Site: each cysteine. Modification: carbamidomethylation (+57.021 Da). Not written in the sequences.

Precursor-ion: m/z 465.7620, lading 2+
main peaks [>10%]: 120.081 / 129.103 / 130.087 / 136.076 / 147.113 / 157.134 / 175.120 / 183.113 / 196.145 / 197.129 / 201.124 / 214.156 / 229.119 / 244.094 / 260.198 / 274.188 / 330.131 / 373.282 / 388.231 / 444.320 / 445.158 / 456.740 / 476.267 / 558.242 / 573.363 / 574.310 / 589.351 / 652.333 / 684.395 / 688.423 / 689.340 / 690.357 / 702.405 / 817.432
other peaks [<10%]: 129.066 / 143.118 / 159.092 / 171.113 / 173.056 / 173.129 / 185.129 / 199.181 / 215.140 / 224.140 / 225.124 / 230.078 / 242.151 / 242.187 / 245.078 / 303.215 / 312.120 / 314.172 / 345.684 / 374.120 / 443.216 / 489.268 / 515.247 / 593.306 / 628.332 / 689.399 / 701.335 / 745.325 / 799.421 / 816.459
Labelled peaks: 147.113 y1 +K | 260.198 y2 +L | 373.282 y3 +L | 444.320 y4 +A | 573.363 y5 +E | 702.405 y6 +E | 817.432 y7 +D | 229.119 b2 +LD | 558.242 b5 +EEA | 129.103 y1-H2O | 130.087 y1-NH3 | 242.187 y2-H2O | 684.395 y6-H2O | 799.421 y7-H2O | 201.124 a2 | 312.120 int. EEA-H2O | 314.172 int. EAL | 330.131 int. EEA | 374.120 int. DEE | 443.216 int. EEAL | 445.158 int. DEEA
Putative peptide: LDEEALLK
Match probability: 99%
Modified residues: none; Theoretical neutral mass: 929.5070 Da; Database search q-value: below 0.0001; Stretches of unproven order: none

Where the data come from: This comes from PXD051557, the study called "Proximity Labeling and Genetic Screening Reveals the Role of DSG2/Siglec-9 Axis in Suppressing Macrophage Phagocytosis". The sample comes from Homo sapiens. Recorded for this sample: strain: A375 melanoma cell line; material: cells; extract: streptavidin enrichment of biotinylated proteins. The protein sample was treated with trypsin for digestion. The fragmentation method was HCD, and the measurements were made on Q Exactive.